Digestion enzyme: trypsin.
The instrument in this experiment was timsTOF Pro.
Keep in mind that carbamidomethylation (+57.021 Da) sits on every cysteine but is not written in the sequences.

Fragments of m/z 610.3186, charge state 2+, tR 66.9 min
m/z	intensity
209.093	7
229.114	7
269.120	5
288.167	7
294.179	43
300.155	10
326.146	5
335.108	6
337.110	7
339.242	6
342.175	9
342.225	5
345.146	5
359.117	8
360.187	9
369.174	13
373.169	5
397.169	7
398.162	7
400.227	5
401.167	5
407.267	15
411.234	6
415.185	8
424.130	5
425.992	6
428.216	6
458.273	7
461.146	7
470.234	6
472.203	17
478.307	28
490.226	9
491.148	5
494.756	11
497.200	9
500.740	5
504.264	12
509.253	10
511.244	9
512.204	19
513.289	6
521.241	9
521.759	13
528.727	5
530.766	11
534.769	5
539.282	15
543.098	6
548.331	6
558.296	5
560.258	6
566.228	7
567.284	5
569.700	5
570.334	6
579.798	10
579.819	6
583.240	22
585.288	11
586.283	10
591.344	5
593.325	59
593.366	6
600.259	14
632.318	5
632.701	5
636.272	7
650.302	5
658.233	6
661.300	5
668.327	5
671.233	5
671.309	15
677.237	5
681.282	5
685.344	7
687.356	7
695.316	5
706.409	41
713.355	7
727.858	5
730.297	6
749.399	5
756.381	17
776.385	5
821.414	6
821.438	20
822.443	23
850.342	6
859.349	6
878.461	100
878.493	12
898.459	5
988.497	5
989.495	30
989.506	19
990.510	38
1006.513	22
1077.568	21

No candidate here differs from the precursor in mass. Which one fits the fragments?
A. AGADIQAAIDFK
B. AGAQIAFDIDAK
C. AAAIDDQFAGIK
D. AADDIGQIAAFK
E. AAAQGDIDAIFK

E
Matches among the b and y ions: 3 for A, 0 for B, 3 for C, 4 for D and 11 for E.

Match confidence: 99%
Explained peaks: 878.461: y8 | 593.325: y5 | 294.179: y2 | 706.409: y6 | 989.495: y9-NH3 | 478.307: y4 | 1006.513: y9 | 1077.568: y10 | 821.438: y7 | 539.282: y10²⁺ | 407.267: y3 | 494.756: y9-H2O²⁺ | 530.766: y10-NH3²⁺ | 300.155: IDA internal | 342.175: b4 | 497.200: b6-NH3 | 401.167: GDID internal | 988.497: y9-H2O